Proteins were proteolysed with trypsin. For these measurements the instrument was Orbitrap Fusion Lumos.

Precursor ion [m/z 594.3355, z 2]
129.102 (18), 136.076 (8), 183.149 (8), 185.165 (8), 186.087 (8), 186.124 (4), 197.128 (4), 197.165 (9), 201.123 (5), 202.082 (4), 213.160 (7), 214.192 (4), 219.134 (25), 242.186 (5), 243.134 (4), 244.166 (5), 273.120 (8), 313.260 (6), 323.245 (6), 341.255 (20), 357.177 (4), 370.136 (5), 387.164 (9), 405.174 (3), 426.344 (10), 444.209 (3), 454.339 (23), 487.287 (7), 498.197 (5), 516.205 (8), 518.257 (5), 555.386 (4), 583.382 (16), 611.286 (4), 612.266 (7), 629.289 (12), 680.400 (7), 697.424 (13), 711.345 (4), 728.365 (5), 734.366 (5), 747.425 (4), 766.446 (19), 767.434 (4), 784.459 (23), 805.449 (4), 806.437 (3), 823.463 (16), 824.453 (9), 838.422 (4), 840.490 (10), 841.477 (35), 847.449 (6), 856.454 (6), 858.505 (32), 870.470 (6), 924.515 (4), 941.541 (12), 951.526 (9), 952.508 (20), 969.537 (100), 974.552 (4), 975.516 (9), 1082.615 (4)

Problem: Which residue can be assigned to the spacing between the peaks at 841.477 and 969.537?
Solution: Between the peaks lies a gap of 128.060, matching glutamine (Q), for which the residue mass is 128.059.

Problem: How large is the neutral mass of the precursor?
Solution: 1186.656 Da, from (m/z − 1.00728) × 2.

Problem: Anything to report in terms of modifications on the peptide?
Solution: Modifications to report: none.

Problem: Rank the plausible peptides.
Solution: KIVIENSGQLS - firm

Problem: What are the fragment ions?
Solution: y2 219.134, b2 242.186, b3 341.255, b4 454.339, b5 583.382, b6 697.424, b7 784.459, b8 841.477, b9 969.537, b10 1082.615, y2-H2O 201.123, b3-H2O 323.245, b6-NH3 680.400, b7-H2O 766.446, b7-NH3 767.434, b8-H2O 823.463, b8-NH3 824.453, b9-H2O 951.526, b9-NH3 952.508, a2 214.192, a3 313.260, a4 426.344, a5 555.386, a9 941.541, internal IV-CO 185.165, internal GQ 186.087, internal NS 202.082, internal IV 213.160, internal IE 243.134, internal SGQ 273.120, internal IEN 357.177, internal NSGQ 387.164, internal IENS 444.209

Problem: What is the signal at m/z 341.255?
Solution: The ion b3 accounts for m/z 341.255: the first 3 residues (KIV), charge 1+.

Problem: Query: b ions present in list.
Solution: b2, b3, b4, b5, b6, b7, b8, b9 and b10.

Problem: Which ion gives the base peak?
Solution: The signal at m/z 969.537 corresponds to b9, namely the first 9 residues (KIVIENSGQ), charge 1+.

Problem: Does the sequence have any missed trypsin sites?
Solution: 1 missed: after K1.